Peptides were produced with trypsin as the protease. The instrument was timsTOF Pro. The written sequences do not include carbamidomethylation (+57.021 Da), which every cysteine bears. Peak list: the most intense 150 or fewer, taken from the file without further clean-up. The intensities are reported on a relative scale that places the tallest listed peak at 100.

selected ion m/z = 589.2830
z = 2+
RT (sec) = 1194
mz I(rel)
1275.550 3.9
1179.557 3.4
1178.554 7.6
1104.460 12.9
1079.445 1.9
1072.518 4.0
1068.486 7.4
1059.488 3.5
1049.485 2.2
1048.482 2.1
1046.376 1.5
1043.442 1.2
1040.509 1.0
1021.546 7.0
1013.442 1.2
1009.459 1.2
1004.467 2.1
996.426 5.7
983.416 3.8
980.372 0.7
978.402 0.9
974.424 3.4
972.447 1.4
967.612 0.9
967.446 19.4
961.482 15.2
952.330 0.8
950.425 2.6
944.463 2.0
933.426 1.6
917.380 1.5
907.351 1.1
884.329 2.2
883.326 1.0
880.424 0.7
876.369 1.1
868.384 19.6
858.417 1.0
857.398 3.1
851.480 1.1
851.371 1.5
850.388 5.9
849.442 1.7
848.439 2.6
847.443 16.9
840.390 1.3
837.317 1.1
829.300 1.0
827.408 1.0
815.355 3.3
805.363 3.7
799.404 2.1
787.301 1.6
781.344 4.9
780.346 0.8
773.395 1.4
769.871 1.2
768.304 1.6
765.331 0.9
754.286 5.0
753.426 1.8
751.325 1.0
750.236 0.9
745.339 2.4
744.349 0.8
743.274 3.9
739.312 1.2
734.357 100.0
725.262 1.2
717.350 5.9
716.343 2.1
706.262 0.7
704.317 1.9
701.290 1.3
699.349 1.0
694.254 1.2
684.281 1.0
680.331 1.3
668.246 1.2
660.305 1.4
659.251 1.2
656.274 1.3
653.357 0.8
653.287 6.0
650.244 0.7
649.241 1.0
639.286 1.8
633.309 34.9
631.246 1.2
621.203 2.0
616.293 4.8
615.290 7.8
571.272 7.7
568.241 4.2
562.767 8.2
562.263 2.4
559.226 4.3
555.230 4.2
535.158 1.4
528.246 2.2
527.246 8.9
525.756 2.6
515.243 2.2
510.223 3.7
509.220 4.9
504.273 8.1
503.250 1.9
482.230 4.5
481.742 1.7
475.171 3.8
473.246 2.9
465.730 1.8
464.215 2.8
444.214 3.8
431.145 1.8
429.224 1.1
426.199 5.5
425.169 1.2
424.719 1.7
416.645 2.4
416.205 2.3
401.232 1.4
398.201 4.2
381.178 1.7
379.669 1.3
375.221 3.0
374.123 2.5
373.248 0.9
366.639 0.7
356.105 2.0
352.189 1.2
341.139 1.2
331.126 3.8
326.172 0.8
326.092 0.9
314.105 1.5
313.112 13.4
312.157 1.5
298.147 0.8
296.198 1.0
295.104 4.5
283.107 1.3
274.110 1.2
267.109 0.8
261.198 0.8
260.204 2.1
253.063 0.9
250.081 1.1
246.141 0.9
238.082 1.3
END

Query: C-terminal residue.
Lysine, K.

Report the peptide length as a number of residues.
The peptide is 10 residues long.

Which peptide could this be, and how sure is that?
ESNLTEEDLK
Confidence in the match: very strong
Next best: none

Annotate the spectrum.
313.112: b3-18 | 314.105: b3-17 | 331.126: b3 | 374.123: EED internal | 375.221: y3 | 426.199: b4-18 | 444.214: b4 | 475.171: TEED internal | 504.273: y4 | 527.246: b5-18 | 528.246: b5-18 M+1 | 615.290: y5-18 | 616.293: y5-18 M+1 | 633.309: y5 | 716.343: y6-18 | 734.357: y6 | 847.443: y7 | 848.439: y7 M+1 | 849.442: y7 M+2 | 944.463: y8-17 | 961.482: y8 | 1013.442: b9-18